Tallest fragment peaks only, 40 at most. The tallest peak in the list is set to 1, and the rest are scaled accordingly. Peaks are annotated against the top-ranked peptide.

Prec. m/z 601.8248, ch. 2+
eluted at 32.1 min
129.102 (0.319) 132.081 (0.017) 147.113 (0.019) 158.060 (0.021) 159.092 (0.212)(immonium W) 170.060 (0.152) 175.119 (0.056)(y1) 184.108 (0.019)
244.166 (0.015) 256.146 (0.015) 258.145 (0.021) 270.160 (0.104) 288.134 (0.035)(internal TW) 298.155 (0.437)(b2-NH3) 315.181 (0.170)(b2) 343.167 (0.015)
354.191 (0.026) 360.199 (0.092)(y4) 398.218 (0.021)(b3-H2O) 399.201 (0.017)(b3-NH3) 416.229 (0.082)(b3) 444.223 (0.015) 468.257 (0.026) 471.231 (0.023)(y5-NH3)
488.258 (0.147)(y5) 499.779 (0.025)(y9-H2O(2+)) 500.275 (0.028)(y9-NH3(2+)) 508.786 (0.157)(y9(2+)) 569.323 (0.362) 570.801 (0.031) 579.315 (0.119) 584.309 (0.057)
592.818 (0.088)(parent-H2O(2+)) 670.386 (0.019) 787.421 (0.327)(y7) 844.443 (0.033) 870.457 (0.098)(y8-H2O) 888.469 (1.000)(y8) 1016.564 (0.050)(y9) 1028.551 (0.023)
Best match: WKTWLQGGAR
ID confidence: 99%
Other candidates: none in contention
PTMs: none | Formula: C56H83N17O13 | Theoretical neutral mass: 1201.6356 Da | Precursor error: -0.5 ppm | Bonds covered: 6 of 9 | Neutral mass: 1201.635 Da

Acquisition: The sample: run type: standard. For these spectra the fragmentation method was HCD. The peptides are synthetic standards.